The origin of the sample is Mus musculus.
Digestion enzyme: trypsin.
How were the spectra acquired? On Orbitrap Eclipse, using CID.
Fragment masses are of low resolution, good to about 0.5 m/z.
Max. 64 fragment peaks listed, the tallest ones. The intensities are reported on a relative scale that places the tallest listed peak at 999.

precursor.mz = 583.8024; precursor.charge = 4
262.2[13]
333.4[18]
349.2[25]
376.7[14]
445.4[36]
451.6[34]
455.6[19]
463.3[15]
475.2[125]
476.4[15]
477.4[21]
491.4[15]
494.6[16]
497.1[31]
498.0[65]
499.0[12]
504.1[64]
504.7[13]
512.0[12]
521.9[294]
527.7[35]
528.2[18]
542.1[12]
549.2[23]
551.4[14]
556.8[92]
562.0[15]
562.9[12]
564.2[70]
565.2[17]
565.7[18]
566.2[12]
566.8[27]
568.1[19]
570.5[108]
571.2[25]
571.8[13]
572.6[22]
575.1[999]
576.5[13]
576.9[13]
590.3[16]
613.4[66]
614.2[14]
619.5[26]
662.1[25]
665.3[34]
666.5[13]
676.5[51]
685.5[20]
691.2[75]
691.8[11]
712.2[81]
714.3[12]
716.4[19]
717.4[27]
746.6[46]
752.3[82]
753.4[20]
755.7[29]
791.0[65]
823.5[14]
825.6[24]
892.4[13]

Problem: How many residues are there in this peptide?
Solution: It has 17 residues.

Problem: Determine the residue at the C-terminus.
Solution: Arginine [R].

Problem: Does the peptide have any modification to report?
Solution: Yes, this peptide carries a TMTpro tag on the N-terminus and a TMTpro tag on K4.

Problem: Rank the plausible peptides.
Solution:
- [TMTpro]-SAPK[TMTpro]EDDASASTSQSSR: 0.99

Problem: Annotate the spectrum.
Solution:
ion	m/z
y7	752.3
b8(2+)	712.2
y5	564.2
b10(2+)	791.0
b7(2+)	676.5
y6	665.3
b4(2+)	497.1
y3	349.2
y4	477.4
y7+i	753.4
y5+i	565.2
y6+i	666.5

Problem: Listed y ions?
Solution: y3, y4, y5, y6 and y7.

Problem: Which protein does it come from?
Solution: Eukaryotic translation initiation factor 4B (Eif4b, Q8BGD9), residues 340 to 356.